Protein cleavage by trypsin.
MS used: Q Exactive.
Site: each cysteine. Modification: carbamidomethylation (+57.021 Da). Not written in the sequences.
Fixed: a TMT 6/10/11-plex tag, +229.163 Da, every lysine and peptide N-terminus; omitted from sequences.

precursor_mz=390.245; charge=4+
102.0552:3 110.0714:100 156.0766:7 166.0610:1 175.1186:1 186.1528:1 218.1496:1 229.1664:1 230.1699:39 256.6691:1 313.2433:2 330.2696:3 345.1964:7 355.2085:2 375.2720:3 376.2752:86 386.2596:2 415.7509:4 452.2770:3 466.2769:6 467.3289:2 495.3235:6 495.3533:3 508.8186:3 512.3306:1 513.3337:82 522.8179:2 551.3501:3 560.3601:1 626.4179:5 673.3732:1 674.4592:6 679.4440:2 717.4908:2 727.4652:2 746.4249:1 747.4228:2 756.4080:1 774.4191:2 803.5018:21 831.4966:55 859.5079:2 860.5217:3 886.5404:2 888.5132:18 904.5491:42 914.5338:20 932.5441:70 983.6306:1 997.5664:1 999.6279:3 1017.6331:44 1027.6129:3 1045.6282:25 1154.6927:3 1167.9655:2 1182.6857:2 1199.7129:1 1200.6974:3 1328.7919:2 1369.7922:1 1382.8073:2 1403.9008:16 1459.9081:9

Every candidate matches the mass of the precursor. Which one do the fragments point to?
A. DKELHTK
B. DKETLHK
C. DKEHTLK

B, that is, DKETLHK. Matches among the b and y ions: 5 for A, 9 for B and 5 for C.

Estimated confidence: 99%
Ions assigned: 376.2752 = y1, 513.3337 = y2, 626.4179 = y3, 727.4652 = y4, 345.1964 = b1, 831.4966 = b3, 932.5441 = b4, 1045.6282 = b5, 1182.6857 = b6, 495.3235 = y2-18, 914.5338 = b4-18, 1027.6129 = b5-18, 674.4592 = a2, 803.5018 = a3, 904.5491 = a4, 1017.6331 = a5, 1154.6927 = a6, 102.0552 = E immonium, 110.0714 = H immonium, 230.1699 = tag ion